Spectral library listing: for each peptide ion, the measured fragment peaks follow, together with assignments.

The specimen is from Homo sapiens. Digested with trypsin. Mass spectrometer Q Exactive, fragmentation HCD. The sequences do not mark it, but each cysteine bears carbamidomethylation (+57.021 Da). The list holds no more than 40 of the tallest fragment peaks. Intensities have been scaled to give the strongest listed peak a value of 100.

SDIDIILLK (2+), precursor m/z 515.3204
72.082 [23]
84.046 [4]
84.082 [10] (imm. K-NH3)
86.097 [100] (imm. L/I)
102.057 [5]
104.054 [3]
110.073 [7]
120.082 [25]
127.088 [4]
129.104 [12] (y1-H2O)
130.088 [5] (y1-NH3)
136.078 [5]
143.120 [4]
147.114 [8] (y1)
157.063 [7]
171.115 [3]
175.074 [5] (a2)
175.123 [5]
185.167 [7]
201.126 [10] (internal-DI-CO)
203.068 [8] (b2)
204.137 [6]
212.045 [4]
218.153 [3]
229.122 [5] (internal-DI)
237.138 [3]
260.201 [4] (y2)
288.212 [4]
301.191 [4]
305.187 [6]
342.210 [6]
373.284 [3] (y3)
452.261 [6]
455.295 [5]
479.277 [3]
486.369 [3] (y4)
599.454 [3] (y5)
680.366 [6]
714.484 [10] (y6)
827.551 [4]
Estimated probability: 99%

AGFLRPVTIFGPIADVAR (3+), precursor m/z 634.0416
131.072 [30]
136.077 [15]
147.103 [100]
149.082 [23]
155.083 [15]
169.136 [13]
175.122 [11] (y1)
183.152 [16]
185.121 [8]
188.073 [7]
197.132 [9]
203.129 [16]
205.106 [15]
221.141 [14]
223.119 [9]
268.171 [21]
283.145 [22]
311.137 [15]
339.207 [13] (internal-GPIA)
345.230 [11] (y3)
371.221 [29] (b7++)
460.257 [10] (y4)
531.299 [33] (y5)
569.264 [9]
644.379 [12] (y6)
680.294 [9]
741.435 [41] (b7)
762.414 [7]
798.456 [43] (y8)
824.484 [12] (b8-H2O)
842.490 [23] (b8)
927.582 [15] (a9)
928.573 [7]
941.370 [25]
945.520 [22] (y9)
955.582 [27] (b9)
1102.645 [10] (b10)
1137.518 [17]
1138.500 [13]
1159.670 [17] (b11)
Estimated probability: 99%

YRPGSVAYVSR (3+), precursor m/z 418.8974
104.054 [9]
110.072 [11]
129.104 [54]
136.077 [92] (imm. Y)
147.114 [10]
158.095 [7] (y1-NH3)
175.121 [34] (y1)
207.115 [23]
213.163 [6]
235.108 [9]
235.148 [9]
242.117 [7] (internal-PGS)
245.124 [17]
253.096 [16]
262.154 [38] (y2)
262.647 [10] (y4++)
273.155 [14]
281.148 [9] (b5++)
303.151 [14] (b2-NH3)
307.679 [6]
316.682 [28]
320.178 [13] (b2)
354.142 [9]
361.224 [77] (y3)
366.201 [14] (b7++)
421.214 [10] (internal-SVAY)
474.262 [7]
524.288 [100] (y4)
533.283 [18]
543.276 [28] (b5-H2O)
545.304 [17]
552.252 [7]
561.285 [61] (b5)
595.328 [66] (y5)
632.360 [44] (a6)
634.347 [6]
660.354 [43] (b6)
676.313 [8]
703.398 [15] (a7)
731.393 [34] (b7)
Estimated probability: 99%